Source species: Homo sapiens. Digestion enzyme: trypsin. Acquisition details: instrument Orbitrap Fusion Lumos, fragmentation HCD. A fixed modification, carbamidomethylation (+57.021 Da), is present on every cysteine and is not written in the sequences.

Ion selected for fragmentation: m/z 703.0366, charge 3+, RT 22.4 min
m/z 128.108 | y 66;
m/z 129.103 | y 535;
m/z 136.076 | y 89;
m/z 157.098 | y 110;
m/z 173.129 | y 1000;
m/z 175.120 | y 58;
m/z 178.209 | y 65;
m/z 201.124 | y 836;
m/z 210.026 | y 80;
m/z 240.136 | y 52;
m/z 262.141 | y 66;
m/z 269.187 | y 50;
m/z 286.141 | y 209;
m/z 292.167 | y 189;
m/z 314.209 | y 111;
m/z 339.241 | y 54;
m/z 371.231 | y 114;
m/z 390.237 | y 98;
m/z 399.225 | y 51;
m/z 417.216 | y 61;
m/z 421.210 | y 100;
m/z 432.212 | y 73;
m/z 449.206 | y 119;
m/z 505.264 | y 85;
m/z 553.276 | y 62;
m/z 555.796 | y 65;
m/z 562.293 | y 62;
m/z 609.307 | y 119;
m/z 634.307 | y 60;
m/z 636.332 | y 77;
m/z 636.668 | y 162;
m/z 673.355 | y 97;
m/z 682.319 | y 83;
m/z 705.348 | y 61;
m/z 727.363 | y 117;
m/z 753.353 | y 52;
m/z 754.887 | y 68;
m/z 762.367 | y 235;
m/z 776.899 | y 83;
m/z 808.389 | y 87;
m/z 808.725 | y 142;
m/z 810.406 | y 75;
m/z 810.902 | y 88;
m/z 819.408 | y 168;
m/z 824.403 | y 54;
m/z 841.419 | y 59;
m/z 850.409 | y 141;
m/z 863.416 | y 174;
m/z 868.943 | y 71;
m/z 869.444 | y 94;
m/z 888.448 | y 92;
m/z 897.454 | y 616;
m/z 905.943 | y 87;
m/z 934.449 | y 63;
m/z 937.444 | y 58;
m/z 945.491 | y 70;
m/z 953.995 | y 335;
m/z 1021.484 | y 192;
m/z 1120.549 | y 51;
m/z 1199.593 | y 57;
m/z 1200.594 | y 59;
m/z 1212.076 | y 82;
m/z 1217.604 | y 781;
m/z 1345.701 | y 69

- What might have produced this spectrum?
  1. SLIGVEYKPVSATGAEDKDK: 99%

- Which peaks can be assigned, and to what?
  173.129	a2
201.124	b2
1217.604	y12
897.454	y17++
129.103	y1-H2O
953.995	y18++
762.367	y7
286.141	int(GVE)
1021.484	y10
292.167	int(YK)
863.416	y8
819.408	y15++
636.668	y18+++ isotope
449.206	int(GVEY)
609.307	y12++
371.231	b4
314.209	b3
157.098	int(GV)
421.210	int(EYK)
390.237	y3
673.355	y13++
869.444	y16++ isotope
888.448	y17-H2O++
136.076	immonium Y
810.902	y15-NH3++
505.264	y4
636.332	y18+++
810.406	y15-H2O++
432.212	y8++
868.943	y16++
945.491	y18-NH3++
1345.701	y13
754.887	y14++
262.141	y2
934.449	y9
705.348	y6
634.307	y5
1200.594	y12-H2O isotope
1199.593	y12-H2O
399.225	int(IGVE)
1120.549	y11